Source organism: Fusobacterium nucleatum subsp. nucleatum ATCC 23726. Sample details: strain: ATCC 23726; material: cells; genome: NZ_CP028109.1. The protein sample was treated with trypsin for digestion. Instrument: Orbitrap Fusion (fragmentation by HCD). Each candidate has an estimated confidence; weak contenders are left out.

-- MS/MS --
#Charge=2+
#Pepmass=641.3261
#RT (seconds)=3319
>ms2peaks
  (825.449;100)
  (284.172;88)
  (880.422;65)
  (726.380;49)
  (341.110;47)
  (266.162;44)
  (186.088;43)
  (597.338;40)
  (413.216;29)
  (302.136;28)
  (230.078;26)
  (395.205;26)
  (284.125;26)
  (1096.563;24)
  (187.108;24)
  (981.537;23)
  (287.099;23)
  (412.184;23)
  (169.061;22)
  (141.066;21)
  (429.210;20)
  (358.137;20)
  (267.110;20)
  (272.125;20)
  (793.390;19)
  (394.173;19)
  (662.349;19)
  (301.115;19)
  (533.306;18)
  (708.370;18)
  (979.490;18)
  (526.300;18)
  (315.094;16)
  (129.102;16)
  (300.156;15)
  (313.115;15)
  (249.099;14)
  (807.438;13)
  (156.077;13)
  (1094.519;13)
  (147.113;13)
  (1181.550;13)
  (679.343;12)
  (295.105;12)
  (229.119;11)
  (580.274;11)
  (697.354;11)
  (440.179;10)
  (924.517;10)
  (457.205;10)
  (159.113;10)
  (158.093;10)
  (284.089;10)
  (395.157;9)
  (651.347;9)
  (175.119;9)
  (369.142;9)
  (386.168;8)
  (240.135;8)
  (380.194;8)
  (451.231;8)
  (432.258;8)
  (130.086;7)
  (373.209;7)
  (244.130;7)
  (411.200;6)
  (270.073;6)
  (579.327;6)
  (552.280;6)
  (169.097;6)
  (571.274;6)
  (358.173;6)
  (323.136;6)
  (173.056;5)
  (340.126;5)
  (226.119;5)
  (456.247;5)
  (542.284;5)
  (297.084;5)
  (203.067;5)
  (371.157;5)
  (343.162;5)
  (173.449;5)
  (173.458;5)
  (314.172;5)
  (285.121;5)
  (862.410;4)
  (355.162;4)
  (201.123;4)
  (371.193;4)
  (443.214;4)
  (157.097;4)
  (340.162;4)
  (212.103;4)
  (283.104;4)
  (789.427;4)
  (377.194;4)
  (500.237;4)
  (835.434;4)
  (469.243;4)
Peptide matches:
  ANDGVVEAIEHK [0.99]
Precursor mass error: +1.2 ppm | Species: Fusobacterium nucleatum | Neutral mass: 1280.638 Da
Matched peaks: 129.102 y1-H2O; 130.086 y1-NH3; 147.113 y1; 157.097 internal GV; 158.093 a2; 169.061 b2-NH3; 173.056 internal DG; 186.088 b2; 201.123 internal VE-CO; 229.119 internal VE; 230.078 internal ND; 249.099 internal EH-H2O; 266.162 y2-H2O; 267.110 internal EH; 272.125 internal DGV; 283.104 b3-H2O; 284.089 b3-NH3; 284.172 y2; 287.099 internal NDG; 300.156 internal VEA; 301.115 b3; 314.172 internal EAI; 340.126 b4-H2O; 341.110 b4-NH3; 358.137 b4; 371.193 internal DGVV; 380.194 internal IEH; 386.168 internal NDGV; 395.205 y3-H2O; 413.216 y3; 429.210 a5; 440.179 b5-NH3; 443.214 internal EAIE; 451.231 internal AIEH; 457.205 b5; 526.300 y4; 579.327 y5-H2O; 597.338 y5; 708.370 y6-H2O; 726.380 y6; 807.438 y7-H2O; 825.449 y7; 924.517 y8; 981.537 y9; 1096.563 y10
Probable second peptide in the scan: VSDVSMETGSLR [z=2] - 175.119 y1; 187.108 b2; 302.136 b3; 432.258 y4; 533.306 y5; 662.349 y6; 793.390 y7; 880.422 y8; 979.490 y9; 1094.519 y10; 1181.550 y11